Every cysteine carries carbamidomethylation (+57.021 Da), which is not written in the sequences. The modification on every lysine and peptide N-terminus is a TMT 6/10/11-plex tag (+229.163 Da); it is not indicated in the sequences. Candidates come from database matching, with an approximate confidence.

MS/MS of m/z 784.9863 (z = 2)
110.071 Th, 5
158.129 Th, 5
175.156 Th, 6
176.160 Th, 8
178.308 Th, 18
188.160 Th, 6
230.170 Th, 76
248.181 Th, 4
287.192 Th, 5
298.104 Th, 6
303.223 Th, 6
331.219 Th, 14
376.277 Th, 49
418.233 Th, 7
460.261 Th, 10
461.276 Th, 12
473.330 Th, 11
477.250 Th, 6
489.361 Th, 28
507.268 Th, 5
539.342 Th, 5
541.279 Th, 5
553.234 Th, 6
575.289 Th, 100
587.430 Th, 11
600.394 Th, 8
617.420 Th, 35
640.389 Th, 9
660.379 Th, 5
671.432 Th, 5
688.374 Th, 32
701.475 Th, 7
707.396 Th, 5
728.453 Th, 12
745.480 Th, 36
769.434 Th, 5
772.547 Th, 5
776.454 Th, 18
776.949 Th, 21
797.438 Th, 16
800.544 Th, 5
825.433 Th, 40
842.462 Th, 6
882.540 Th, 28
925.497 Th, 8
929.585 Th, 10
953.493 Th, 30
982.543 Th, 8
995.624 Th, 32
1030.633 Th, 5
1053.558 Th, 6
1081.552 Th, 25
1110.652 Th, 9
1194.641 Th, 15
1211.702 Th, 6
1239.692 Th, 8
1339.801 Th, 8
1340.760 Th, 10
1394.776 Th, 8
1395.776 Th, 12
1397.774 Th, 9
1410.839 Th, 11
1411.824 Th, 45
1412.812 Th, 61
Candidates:
#1 KNVETYK [90%]
Chemical formula: C63[13C]12H124N13[15N]3O19; Calculated monoisotopic mass: 1567.9542 Da; Precursor error: +2.4 ppm; Intensity explained: 19%; Bonds covered: 6 of 6; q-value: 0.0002; Measured neutral mass: 1567.958 Da; Order not shown by the fragments: none
Matched peaks: 230.17: cleaved tag; 376.28: y1; 587.43: b1; 929.59: b4; 640.39: y3; 982.54: y6; 701.48: b2; 769.43: y4; 539.34: y2; 772.55: a3; 800.54: b3; 1030.63: b5
Probable second peptide in the scan: TEDLHQQLK/2 at m/z 785.45, with 460.26: b2; 489.36: y2; 575.29: b3; 617.42: y3; 688.37: b4; 745.48: y4; 825.43: b5; 882.54: y5; 953.49: b6; 995.62: y6; 1081.55: b7; 1110.65: y7; 1194.64: b8; 1239.69: y8

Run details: Sample organism: Arabidopsis thaliana. The sample: strain: Col-4; material: seedlings; genotype: wild type; medium: half-strength Murashige and Skoog, 1% sucrose, agar; fraction: 5. Digestion enzyme: trypsin. Mass spectrometer: Orbitrap Fusion Lumos. Fragmentation method: HCD.